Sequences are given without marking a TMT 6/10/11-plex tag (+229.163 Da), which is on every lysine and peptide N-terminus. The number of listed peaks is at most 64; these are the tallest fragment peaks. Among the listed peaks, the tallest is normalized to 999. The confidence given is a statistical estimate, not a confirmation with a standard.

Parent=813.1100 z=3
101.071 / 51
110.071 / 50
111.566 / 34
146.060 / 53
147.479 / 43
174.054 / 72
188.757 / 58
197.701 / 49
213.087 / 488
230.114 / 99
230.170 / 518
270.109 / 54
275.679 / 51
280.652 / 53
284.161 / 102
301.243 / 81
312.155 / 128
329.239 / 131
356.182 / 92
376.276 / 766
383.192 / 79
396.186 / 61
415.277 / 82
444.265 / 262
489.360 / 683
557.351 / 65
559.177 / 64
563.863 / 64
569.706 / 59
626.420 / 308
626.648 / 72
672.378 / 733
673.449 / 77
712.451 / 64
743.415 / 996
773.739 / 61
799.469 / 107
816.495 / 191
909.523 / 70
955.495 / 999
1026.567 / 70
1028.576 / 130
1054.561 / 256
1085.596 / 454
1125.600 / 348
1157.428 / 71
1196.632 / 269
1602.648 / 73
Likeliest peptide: VDIDAPDVAVQGPDW[+3.9949]HLK, probability 0.90
Formula: C104[13C]8H175N25[15N]2O33 | Calculated monoisotopic mass: 2436.3055 Da | Matched intensity: 84%
Ion assignments: 101.07 Q immonium | 110.07 H immonium | 213.09 int. PD | 230.17 tag ion | 270.11 int. GPD | 301.24 a1 | 312.16 int. PDV | 329.24 b1 | 376.28 y1 | 383.19 int. APDV | 444.27 b2 | 489.36 y2 | 557.35 b3 | 626.42 y3 | 672.38 b4 | 743.42 b5 | 799.47 y4-NH3 | 816.50 y4 | 955.50 b7 | 1026.57 a8 | 1028.58 y6 | 1054.56 b8 | 1085.60 y7 | 1125.60 b9 | 1196.63 y8-NH3

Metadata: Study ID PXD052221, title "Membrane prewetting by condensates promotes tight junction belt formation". The sample was prepared from Canis lupus familiaris. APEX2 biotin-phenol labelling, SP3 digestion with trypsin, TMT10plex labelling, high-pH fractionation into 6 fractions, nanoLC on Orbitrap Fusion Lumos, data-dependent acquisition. Sample conditions: strain: MDCK-II. The proteins had been digested by trypsin. The peptides were measured on Orbitrap Fusion Lumos.